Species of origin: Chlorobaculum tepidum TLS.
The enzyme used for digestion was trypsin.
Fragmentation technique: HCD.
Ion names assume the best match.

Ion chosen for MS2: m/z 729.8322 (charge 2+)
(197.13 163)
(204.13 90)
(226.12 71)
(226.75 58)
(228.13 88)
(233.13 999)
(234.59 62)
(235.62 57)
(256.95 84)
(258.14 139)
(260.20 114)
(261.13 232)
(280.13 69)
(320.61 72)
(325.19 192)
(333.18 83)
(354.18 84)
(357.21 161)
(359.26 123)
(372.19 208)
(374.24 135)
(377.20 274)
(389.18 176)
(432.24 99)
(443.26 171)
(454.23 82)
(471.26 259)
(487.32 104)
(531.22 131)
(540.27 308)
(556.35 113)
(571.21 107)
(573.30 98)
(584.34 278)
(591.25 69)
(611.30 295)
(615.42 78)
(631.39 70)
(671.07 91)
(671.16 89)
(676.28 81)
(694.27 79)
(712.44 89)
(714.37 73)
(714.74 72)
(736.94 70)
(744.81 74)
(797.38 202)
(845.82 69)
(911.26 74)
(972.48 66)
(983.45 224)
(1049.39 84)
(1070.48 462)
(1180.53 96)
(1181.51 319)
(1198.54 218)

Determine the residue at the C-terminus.
Lysine, i.e. K.

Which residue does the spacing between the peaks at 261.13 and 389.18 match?
Taking the difference yields 128.05, in agreement with glutamine (Q), residue mass 128.06.

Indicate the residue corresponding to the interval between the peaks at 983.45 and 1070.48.
Difference 87.03, in line with serine (S) (residue mass 87.03).

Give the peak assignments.
b2-64 197.13
a2 233.13
y2-18 258.14
b2 261.13
b3-64 325.19
y3 377.20
b3 389.18
y4 540.27
y5 611.30
y6 797.38
y8 983.45
y9 1070.48
y10-18 1180.53
y10-17 1181.51
y10 1198.54

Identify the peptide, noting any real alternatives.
{"M[Oxidation]LQSGEWAYTEK": "99%"}

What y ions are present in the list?
y3, y4, y5, y6, y8, y9 and y10.

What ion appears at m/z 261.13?
The m/z 261.13 peak is b2, meaning the first 2 residues (ML), charge 1+.